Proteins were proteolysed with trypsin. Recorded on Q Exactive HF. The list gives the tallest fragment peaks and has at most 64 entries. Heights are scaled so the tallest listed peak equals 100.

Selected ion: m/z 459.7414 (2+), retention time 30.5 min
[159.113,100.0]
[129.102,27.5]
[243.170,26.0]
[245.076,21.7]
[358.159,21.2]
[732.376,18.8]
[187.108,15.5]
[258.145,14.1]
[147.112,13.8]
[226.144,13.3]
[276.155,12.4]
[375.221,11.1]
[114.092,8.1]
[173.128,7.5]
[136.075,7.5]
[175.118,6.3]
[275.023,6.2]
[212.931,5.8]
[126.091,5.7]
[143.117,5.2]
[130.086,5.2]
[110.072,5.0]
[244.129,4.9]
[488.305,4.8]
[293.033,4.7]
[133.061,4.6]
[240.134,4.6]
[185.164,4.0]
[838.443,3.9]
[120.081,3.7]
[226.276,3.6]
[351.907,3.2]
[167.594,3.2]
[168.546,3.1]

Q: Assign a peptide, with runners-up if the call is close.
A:
1) SVDELVEK, probability 99%

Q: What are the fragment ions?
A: 129.102 y1-18 | 130.086 y1-17 | 147.112 y1 | 159.113 a2 | 187.108 b2 | 245.076 internal-DE | 258.145 y2-18 | 276.155 y2 | 358.159 internal-DEL | 375.221 y3 | 488.305 y4 | 732.376 y6

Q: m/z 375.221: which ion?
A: The peak at m/z 375.221 is y3: the last 3 residues (VEK), charge 1+.

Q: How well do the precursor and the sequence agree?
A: Error in ppm: -2.5 (calculated m/z 459.7426).

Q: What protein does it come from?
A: Electron transfer flavoprotein subunit beta (L292_1558, S7WC24, Acinetobacter junii), residues 234 to 241.

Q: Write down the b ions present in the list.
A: b2.